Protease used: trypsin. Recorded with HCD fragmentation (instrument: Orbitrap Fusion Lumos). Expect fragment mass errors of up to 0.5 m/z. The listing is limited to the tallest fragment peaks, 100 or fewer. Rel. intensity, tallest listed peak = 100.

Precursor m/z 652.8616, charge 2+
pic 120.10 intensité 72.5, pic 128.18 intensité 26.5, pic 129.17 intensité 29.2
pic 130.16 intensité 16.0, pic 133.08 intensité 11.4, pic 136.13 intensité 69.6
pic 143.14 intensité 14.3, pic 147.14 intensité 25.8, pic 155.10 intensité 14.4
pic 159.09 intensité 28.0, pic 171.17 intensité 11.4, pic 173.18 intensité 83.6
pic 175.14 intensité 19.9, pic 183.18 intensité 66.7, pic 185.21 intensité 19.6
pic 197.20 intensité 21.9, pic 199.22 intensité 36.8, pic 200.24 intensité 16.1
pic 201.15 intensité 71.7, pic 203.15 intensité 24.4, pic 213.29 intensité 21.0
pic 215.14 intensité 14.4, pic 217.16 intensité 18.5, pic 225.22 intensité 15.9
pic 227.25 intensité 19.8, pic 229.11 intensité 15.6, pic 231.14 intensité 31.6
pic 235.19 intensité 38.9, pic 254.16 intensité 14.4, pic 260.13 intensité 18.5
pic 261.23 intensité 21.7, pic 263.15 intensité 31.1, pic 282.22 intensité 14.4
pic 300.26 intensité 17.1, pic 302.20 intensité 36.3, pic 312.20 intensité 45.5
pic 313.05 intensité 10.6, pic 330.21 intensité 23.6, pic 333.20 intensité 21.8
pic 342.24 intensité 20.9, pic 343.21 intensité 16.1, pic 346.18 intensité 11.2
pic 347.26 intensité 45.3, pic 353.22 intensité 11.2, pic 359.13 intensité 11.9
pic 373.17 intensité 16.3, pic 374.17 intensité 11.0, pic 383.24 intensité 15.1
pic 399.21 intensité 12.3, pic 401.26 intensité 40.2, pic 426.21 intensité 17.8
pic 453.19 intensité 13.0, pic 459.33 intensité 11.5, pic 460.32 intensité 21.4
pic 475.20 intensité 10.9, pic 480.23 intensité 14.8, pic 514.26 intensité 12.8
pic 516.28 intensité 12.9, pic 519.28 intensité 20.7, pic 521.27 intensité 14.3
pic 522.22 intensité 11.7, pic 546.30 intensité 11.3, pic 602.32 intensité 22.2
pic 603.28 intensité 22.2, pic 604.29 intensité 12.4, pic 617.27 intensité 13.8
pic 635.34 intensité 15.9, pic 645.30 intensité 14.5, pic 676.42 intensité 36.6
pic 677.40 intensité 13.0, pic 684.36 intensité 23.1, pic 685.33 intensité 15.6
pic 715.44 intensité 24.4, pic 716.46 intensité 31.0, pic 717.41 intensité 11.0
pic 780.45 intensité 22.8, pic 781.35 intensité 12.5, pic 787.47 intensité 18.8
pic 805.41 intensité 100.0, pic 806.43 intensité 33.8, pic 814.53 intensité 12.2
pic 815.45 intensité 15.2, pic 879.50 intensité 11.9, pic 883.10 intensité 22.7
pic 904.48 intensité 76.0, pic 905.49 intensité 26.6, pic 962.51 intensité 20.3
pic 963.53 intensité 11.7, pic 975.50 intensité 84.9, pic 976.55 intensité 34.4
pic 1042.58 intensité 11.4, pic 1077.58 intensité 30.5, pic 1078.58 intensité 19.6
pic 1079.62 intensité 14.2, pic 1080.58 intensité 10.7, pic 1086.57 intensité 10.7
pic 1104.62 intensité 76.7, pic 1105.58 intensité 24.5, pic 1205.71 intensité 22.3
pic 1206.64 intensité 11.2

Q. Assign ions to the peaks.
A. {"y1": 147.14, "a2": 173.18, "b2-H2O": 183.18, "b2": 201.15, "y2": 260.13, "a3": 302.20, "b3-H2O": 312.20, "b3": 330.21, "y3": 347.26, "a4": 373.17, "b4-H2O": 383.24, "b4": 401.26, "y4": 460.32, "y6": 676.42, "y6 isotope": 677.40, "y7-H2O": 787.47, "y7": 805.41, "y7 isotope": 806.43, "y8": 904.48, "y8 isotope": 905.49, "y9": 975.50, "y9 isotope": 976.55, "y10-H2O": 1086.57, "y10": 1104.62, "y10 isotope": 1105.58, "y11": 1205.71, "y11 isotope": 1206.64}

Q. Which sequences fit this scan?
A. VTEAVECLLSLK
Confidence: 0.99

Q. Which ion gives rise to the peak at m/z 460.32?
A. That's y4 at m/z 460.32, in other words the last 4 residues (LSLK), charge 1+.

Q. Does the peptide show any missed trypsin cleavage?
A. It has none.

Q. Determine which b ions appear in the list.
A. b2, b3 and b4.

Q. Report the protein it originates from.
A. Bifunctional glutamate/proline--tRNA ligase (Eprs1, Q8CGC7), residues 850 to 861.